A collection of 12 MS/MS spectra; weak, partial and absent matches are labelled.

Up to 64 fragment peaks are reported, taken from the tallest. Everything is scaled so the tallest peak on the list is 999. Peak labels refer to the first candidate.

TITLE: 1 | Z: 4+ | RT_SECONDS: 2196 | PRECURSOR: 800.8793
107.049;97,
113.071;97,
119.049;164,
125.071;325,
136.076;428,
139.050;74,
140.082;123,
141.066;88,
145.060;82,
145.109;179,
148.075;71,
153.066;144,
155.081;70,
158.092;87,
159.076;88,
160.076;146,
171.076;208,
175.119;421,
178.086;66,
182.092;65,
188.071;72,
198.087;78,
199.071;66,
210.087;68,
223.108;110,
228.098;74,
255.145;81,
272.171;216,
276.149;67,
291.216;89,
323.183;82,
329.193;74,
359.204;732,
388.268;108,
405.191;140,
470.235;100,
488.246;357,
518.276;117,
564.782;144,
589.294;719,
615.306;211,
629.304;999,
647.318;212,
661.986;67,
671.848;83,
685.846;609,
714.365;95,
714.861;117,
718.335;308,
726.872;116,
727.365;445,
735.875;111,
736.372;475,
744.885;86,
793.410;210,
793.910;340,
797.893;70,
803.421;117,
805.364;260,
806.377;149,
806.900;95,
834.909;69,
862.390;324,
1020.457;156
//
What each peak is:
175.119: y1
272.171: y2
359.204: y3
488.246: y4
589.294: y5
718.335: y6
805.364: y7
862.390: y8
1020.457: y10
276.149: b1
405.191: b2
518.276: b3
647.318: b4
803.421: b5
564.782: b9 2+
629.304: b10 2+
685.846: b11 2+
736.372: b12 2+
158.092: y1-NH3
255.145: y2-NH3
470.235: y4-H2O
141.066: internal GT-H2O
145.060: internal GS
155.081: internal PG
159.076: internal GT
136.076: Imm-Y
145.109: intact tag
Proposed sequence: [+144.1021]-MELERPGGNEITRGGSTSYGTGSETESPR picked at isotope +1
Confidence: confident, 99%
Theoretical neutral mass: 3198.4969 Da; Bond coverage: 18 of 28

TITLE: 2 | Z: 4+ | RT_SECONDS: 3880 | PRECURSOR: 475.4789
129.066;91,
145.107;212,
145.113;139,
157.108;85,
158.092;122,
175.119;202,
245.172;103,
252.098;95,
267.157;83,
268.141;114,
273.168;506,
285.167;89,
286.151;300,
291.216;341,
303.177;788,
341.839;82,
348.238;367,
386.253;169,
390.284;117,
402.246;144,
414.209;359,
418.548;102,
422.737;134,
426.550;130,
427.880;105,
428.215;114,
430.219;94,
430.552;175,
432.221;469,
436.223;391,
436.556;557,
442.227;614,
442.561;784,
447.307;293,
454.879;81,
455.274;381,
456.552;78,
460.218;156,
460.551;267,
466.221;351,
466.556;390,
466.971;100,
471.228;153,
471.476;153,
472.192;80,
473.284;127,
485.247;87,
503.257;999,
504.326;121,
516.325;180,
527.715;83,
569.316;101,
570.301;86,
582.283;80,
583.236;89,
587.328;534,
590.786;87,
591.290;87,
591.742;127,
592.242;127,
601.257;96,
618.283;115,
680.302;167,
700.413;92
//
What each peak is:
175.119: y1
303.177: y2
432.221: y3
503.257: y4
472.192: y8 2+
273.168: b1
386.253: b2
473.284: b3
587.328: b4
700.413: b5
157.108: y1-H2O
158.092: y1-NH3
285.167: y2-H2O
286.151: y2-NH3
414.209: y3-H2O
485.247: y4-H2O
527.715: y9-NH3 2+
591.742: y10-NH3 2+
455.274: b3-H2O
569.316: b4-H2O
570.301: b4-NH3
245.172: a1
471.228: precursor-NH3 4+
471.476: precursor-NH3 4+ isotope
592.242: y10-NH3 2+ isotope
Proposed sequence: [+144.1021]-QISNLQQSISDAEQR and a calcium ion in place of two protons (+37.947 Da), position not fixed by the fragments
Confidence: probable, 90%

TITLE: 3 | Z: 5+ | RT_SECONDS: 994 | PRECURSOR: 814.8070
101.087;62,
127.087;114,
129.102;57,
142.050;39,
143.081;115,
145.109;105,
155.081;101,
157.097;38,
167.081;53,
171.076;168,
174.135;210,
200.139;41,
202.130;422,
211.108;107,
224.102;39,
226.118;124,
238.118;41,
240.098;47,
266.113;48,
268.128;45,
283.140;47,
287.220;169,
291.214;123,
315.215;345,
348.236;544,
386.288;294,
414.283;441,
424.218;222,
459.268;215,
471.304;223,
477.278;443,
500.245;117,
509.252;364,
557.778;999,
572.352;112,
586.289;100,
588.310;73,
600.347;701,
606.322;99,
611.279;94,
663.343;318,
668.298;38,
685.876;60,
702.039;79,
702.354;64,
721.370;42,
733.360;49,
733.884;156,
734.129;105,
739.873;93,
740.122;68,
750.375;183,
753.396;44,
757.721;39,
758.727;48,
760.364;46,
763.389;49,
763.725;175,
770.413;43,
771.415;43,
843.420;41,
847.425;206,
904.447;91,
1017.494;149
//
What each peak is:
291.214: y1
348.236: y2
477.278: y3
606.322: y4
663.343: y5
750.375: y6
847.425: y7
424.218: y7 2+
904.447: y8
1017.494: y9
509.252: y9 2+
557.778: y10 2+
586.289: y11 2+
202.130: b1
315.215: b2
414.283: b3
471.304: b4
600.347: b5
770.413: b7
685.876: b12 2+
459.268: y3-H2O
588.310: y4-H2O
500.245: y9-H2O 2+
174.135: a1
287.220: a2
386.288: a3
572.352: a5
127.087: internal GP-CO
129.102: internal VG-CO
143.081: internal P[+15.9949]G-CO
155.081: internal GP
157.097: internal VG
171.076: internal P[+15.9949]G
211.108: internal PP[+15.9949]
268.128: internal GPP[+15.9949]
283.140: internal QGP
145.109: intact tag
Proposed sequence: [+144.1021]-GLVGEP[+15.9949]GP[+15.9949]AGSK[+144.1021]GESGNK[+144.1021]GEP[+15.9949]GSAGP[+15.9949]QGPP[+15.9949]GPSGEEGK[+144.1021]
Confidence: unlikely, 35%

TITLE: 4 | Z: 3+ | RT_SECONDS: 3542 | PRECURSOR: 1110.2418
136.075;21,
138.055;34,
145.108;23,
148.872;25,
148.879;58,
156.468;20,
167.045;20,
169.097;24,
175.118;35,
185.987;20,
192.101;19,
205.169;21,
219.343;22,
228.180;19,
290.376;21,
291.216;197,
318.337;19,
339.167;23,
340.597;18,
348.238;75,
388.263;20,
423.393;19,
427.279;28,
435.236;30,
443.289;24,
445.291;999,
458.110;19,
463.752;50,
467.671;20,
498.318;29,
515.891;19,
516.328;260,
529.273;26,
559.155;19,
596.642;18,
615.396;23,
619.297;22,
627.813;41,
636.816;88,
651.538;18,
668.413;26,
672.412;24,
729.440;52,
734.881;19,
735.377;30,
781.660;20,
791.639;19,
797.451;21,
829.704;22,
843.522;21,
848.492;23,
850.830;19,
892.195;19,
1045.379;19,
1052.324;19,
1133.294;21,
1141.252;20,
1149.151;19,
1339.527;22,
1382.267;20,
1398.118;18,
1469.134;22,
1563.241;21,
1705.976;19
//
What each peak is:
291.216: y1
348.238: y2
445.291: y3
516.328: y4
615.396: y5
729.440: y6
668.413: b3
797.451: b4
463.752: b5 2+
529.273: b6 2+
636.816: b8 2+
427.279: y3-H2O
498.318: y4-H2O
627.813: b8-H2O 2+
734.881: b10-H2O 2+
735.377: b10-NH3 2+
169.097: internal AP
145.108: intact tag
Proposed sequence: [+144.1021]-NHK[+144.1021]EEMSQLTGQNSGDVNVEINVAPGK[+144.1021] picked at isotope +1
Confidence: probable, 85%
Theoretical neutral mass: 3326.6890 Da; Bond coverage: 11 of 26

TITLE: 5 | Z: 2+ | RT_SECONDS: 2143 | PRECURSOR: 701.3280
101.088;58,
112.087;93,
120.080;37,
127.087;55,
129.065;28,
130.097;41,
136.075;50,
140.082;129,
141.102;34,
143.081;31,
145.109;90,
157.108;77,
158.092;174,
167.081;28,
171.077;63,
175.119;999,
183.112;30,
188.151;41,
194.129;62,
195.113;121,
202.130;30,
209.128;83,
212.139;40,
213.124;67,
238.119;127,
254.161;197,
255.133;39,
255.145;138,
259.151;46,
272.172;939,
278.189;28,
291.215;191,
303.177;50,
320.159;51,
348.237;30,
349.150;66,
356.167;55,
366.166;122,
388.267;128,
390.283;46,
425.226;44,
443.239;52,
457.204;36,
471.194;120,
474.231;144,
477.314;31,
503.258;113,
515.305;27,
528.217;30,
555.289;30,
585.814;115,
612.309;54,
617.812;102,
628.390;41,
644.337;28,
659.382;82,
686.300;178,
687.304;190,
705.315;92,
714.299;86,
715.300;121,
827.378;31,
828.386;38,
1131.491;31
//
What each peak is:
175.119: y1
272.172: y2
474.231: y4
356.167: b2
471.194: b3
528.217: b4
714.299: b5
827.378: b6
157.108: y1-H2O
158.092: y1-NH3
254.161: y2-H2O
255.145: y2-NH3
457.204: y4-NH3
686.300: a5
112.087: Imm-R-NH3
145.109: intact tag
Proposed sequence: [+144.1021]-D[-18.0106]NDGWLTSDPR
Confidence: probable, 85%
Theoretical neutral mass: 1400.6442 Da; Precursor error: -2.0 ppm; Bond coverage: 8 of 10

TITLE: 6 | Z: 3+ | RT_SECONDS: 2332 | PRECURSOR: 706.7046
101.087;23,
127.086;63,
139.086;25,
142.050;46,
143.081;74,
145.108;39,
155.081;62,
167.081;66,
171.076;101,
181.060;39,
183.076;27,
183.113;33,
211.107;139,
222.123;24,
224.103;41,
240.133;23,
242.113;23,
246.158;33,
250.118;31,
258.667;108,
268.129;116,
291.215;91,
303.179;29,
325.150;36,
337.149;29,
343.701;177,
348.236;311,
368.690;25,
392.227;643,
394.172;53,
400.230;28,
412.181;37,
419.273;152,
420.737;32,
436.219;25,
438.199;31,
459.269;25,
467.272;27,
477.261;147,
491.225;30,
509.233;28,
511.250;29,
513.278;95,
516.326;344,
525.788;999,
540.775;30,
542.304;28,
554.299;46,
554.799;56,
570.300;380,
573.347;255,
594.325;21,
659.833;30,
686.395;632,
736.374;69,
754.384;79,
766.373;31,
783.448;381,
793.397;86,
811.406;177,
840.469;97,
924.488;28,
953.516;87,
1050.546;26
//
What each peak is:
291.215: y1
348.236: y2
419.273: y3
516.326: y4
258.667: y4 2+
573.347: y5
686.395: y6
343.701: y6 2+
783.448: y7
392.227: y7 2+
840.469: y8
420.737: y8 2+
953.516: y9
477.261: y9 2+
525.788: y10 2+
554.299: y11 2+
246.158: b1
303.179: b2
400.230: b3
513.278: b4
570.300: b5
754.384: b7
811.406: b8
924.488: b9
736.374: b7-H2O
793.397: b8-H2O
542.304: a5
127.086: internal GP-CO
143.081: internal P[+15.9949]G-CO
155.081: internal GP
171.076: internal P[+15.9949]G
183.113: internal PP[+15.9949]-CO
211.107: internal PP[+15.9949]
224.103: internal GPS-H2O
242.113: internal GPS
268.129: internal GPP[+15.9949]
325.150: internal GPP[+15.9949]G
412.181: internal P[+15.9949]GPSG
436.219: internal PP[+15.9949]GPA
438.199: internal P[+15.9949]GPP[+15.9949]G
509.233: internal PP[+15.9949]GPSG
145.108: intact tag
554.799: y11 2+ isotope
Proposed sequence: [+144.1021]-TGPP[+15.9949]GPSGISGPP[+15.9949]GPP[+15.9949]GPAGK[+144.1021]
Confidence: likely, 75%

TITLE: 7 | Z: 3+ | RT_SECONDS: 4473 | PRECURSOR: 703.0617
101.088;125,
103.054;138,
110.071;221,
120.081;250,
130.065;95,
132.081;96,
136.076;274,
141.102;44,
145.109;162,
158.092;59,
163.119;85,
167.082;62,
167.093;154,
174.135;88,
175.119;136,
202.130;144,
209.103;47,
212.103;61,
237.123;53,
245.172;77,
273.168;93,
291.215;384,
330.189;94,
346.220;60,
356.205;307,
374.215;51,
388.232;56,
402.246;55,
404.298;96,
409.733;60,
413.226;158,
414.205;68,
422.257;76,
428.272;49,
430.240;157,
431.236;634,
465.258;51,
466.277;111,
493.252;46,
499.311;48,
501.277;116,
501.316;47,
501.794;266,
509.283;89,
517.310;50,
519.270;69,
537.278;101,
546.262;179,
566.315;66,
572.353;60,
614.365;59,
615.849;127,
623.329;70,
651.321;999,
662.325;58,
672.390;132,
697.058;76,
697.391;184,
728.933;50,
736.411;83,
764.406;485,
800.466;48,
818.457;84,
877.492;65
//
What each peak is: -
Proposed sequence: no confident match

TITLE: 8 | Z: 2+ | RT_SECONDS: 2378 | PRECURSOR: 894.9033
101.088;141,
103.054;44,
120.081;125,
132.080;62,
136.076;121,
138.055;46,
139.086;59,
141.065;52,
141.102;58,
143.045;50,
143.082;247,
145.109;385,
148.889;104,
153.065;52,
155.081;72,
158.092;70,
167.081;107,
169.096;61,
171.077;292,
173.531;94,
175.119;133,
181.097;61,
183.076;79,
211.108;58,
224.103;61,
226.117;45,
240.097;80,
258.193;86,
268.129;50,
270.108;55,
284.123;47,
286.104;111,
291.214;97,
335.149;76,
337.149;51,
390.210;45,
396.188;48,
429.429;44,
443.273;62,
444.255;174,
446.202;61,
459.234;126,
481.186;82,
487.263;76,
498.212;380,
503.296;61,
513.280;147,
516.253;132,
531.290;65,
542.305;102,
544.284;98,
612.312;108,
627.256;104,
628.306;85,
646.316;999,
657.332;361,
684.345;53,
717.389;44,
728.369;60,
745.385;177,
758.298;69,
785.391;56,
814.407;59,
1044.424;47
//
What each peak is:
175.119: y1
335.149: y2
498.212: y3
627.256: y4
758.298: y5
1044.424: y8
258.193: b1
444.255: b2
531.290: b3
646.316: b4
745.385: b5
158.092: y1-NH3
481.186: y3-NH3
513.280: b3-H2O
628.306: b4-H2O
814.407: b6-H2O
503.296: a3
717.389: a5
136.076: Imm-Y
145.109: intact tag
Proposed sequence: [+144.1021]-LE[+57.0215]SDVSAQMEYC[+57.0215]R
Confidence: probable, 90%
Theoretical neutral mass: 1787.7940 Da; Precursor error: -1.1 ppm; Bond coverage: 10 of 12

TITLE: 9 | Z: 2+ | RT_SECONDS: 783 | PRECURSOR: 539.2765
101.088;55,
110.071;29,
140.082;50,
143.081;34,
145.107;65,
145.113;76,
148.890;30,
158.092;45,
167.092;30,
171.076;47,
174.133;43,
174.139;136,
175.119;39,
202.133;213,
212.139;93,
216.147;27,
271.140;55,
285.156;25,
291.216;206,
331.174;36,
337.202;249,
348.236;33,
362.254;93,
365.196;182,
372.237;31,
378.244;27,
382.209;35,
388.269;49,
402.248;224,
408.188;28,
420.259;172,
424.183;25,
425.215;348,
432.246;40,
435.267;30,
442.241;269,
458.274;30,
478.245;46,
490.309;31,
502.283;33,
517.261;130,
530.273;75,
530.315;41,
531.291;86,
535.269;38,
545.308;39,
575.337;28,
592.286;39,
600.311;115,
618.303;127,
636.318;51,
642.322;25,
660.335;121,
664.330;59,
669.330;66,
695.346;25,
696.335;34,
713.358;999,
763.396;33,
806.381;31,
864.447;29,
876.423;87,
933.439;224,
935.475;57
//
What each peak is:
175.119: y1
442.241: y4
600.311: y6
713.358: y7
876.423: y8
202.133: b1
365.196: b2
478.245: b3
535.269: b4
636.318: b5
806.381: b7
158.092: y1-NH3
425.215: y4-NH3
695.346: y7-H2O
696.335: y7-NH3
517.261: b4-H2O
618.303: b5-H2O
174.133: a1
337.202: a2
530.273: precursor-H2O 2+
143.081: internal P[+15.9949]G-CO
171.076: internal P[+15.9949]G
Proposed sequence: [+144.1021]-GYP[+15.9949]GTP[+15.9949]GPR
Confidence: likely, 65%
Other possibilities: [+144.1021]-GYP[+15.9949]GTPGP[+15.9949]R - unlikely, 10%
Too few site-determining ions to place the modification firmly.

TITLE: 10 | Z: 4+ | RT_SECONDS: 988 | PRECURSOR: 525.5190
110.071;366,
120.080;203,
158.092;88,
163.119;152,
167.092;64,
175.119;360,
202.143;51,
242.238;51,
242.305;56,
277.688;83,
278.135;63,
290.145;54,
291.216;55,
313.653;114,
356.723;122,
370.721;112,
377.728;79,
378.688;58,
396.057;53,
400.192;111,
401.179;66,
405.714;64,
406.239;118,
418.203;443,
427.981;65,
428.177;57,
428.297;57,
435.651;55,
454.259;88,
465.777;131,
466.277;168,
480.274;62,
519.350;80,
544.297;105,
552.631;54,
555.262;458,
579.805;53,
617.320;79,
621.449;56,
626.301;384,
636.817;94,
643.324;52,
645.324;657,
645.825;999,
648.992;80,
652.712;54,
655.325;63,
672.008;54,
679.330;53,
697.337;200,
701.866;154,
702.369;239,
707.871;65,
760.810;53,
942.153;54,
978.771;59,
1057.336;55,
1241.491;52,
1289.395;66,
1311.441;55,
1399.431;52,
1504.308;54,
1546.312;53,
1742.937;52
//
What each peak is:
175.119: y1
290.145: y2
418.203: y3
555.262: y4
278.135: y4 2+
626.301: y5
313.653: y5 2+
697.337: y6
405.714: y7 2+
277.688: b2 2+
370.721: b3 2+
406.239: b4 2+
544.297: b6 2+
645.324: b8 2+
701.866: b9 2+
158.092: y1-NH3
400.192: y3-H2O
401.179: y3-NH3
679.330: y6-H2O
636.817: b8-NH3 2+
110.071: Imm-H
120.080: Imm-F
645.825: b8 2+ isotope
702.369: b9 2+ isotope
Proposed sequence: [+144.1021]-K[+144.1021]HE[+57.0215]AFESDLAAHQDR
Confidence: possible, 45%
Other possibilities: [+144.1021]-K[+144.1021]H[+57.0215]EAFESDLAAHQDR - unlikely, 25%
Too few site-determining ions to place the modification firmly.

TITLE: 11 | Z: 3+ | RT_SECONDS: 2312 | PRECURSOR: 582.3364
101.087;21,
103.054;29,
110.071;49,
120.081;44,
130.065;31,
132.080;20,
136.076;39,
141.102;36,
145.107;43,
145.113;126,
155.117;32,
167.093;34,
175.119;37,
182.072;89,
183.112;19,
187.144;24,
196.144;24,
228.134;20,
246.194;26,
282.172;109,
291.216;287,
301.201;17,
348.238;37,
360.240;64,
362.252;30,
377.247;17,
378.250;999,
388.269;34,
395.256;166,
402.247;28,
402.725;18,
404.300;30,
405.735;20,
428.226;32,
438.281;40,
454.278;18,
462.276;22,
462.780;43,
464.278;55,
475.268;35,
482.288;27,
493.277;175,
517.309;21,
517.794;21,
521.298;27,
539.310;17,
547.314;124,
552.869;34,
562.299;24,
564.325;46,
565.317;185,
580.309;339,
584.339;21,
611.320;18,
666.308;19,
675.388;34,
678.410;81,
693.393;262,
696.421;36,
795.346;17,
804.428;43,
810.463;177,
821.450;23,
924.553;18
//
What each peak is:
291.216: y1
378.250: y2
493.277: y3
580.309: y4
693.393: y5
821.450: y6
282.172: b1
395.256: b2
482.288: b3
696.421: b5
810.463: b6
405.735: b6 2+
462.276: b7 2+
360.240: y2-H2O
475.268: y3-H2O
562.299: y4-H2O
675.388: y5-H2O
804.428: y6-NH3
377.247: b2-H2O
464.278: b3-H2O
565.317: b4-H2O
678.410: b5-H2O
517.309: b8-H2O 2+
517.794: b8-NH3 2+
228.134: internal LN
110.071: Imm-H
462.780: b7 2+ isotope
Proposed sequence: [+144.1021]-HISTLNIQLSDSK[+144.1021] picked at isotope +1
Confidence: confident, 99%
Theoretical neutral mass: 1742.9770 Da; Bond coverage: 11 of 12

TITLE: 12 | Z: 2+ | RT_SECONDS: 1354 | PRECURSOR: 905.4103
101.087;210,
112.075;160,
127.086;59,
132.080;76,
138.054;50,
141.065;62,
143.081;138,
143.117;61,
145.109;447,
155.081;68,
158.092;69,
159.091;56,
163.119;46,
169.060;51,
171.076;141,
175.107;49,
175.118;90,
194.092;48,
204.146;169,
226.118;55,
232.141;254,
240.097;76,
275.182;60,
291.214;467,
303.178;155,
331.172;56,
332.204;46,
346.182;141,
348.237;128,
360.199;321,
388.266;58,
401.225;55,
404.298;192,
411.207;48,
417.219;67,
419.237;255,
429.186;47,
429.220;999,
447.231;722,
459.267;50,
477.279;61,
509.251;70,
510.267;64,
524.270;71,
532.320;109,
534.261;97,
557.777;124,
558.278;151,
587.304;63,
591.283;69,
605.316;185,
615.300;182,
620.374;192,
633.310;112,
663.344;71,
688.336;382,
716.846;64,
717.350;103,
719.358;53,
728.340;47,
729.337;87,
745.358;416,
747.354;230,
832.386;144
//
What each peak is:
175.118: y1
346.182: y3
534.261: y5
591.283: y6
688.336: y7
745.358: y8
832.386: y9
232.141: b1
303.178: b2
360.199: b3
447.231: b4
633.310: b5
747.354: b6
158.092: y1-NH3
429.220: b4-H2O
615.300: b5-H2O
729.337: b6-H2O
204.146: a1
275.182: a2
332.204: a3
419.237: a4
605.316: a5
719.358: a6
127.086: internal GP-CO
155.081: internal GP
159.091: Imm-W
145.109: intact tag
Proposed sequence: [+144.1021]-SAGSWNSGSSGPGSTGNR
Confidence: probable, 95%
Theoretical neutral mass: 1808.8160 Da; Precursor error: -5.5 ppm; Bond coverage: 13 of 17

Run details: The sample comes from Homo sapiens. Conditions of this sample: material: brain vessel tissue; groups in itraq mix: control and three intracranial aneurysm subgroups (pooled). Proteins were subjected to digestion with trypsin. Acquisition: HCD on LTQ Orbitrap.